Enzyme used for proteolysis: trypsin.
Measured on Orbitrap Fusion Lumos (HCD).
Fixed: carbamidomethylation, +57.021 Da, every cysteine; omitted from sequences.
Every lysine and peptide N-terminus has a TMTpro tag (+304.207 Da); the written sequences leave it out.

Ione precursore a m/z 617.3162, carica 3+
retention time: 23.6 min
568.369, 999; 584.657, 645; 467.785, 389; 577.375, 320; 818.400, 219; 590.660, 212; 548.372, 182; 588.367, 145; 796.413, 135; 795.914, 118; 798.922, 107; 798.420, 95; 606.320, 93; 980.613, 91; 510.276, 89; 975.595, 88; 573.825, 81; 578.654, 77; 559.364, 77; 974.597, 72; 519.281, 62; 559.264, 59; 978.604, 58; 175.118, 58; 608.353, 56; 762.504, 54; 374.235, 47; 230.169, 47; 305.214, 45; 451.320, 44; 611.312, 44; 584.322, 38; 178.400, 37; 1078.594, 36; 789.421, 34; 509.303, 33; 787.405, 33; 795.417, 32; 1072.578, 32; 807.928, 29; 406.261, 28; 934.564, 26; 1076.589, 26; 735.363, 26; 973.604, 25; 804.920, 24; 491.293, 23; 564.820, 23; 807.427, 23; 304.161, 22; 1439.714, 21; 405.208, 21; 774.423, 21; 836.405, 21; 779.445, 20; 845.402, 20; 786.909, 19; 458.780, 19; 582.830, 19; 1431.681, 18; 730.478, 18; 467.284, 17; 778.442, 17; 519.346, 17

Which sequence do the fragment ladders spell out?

The 3+ precursor ion, m/z 617.3162, has neutral mass 1848.927 Da.

y series, read from the C-terminus, beginning at water plus a proton (19.018):
y1 175.118: +156.100 = R
y2 304.161: +129.043 = E
y3 405.208: +101.047 = T
y5 934.564: +529.356 = a gap, perhaps K(+304.21) + P
Step from the final y ion to the whole peptide (MH+): 915.37 = residues not identified by this step

b ions, from the N-terminus, starting at a proton (1.007):
b1 491.293: +490.286 = W with the terminal +304.21
b2 606.320: +115.027 = D
b3 735.363: +129.043 = E

b 735.363 plus y 934.564 differs from the neutral mass plus two protons by 181.01 = T(+79.97)

These steps get as far as WDET[+79.9663](529.356 Da)TER, leaving the gaps open.

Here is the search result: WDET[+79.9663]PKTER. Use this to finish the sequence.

529.356 = PK[+304.2071] (calculated 529.355)
The peptide's calculated mass is 1848.927 Da.

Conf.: 99%
Labelled peaks:
ion	m/z
y1	175.12
y2	304.16
y3	405.21
y5	934.56
y5(2+)	467.79
b1	491.29
b2	606.32
b3	735.36
y5-H2O(2+)	458.78
y6-H3PO4(2+)	509.30
y7-H3PO4(2+)	573.83
b4-H3PO4	818.40
b8-H3PO4(2+)	789.42
precursor-H3PO4(3+)	584.66
precursor-H2O(3+)	611.31
whole tag	305.21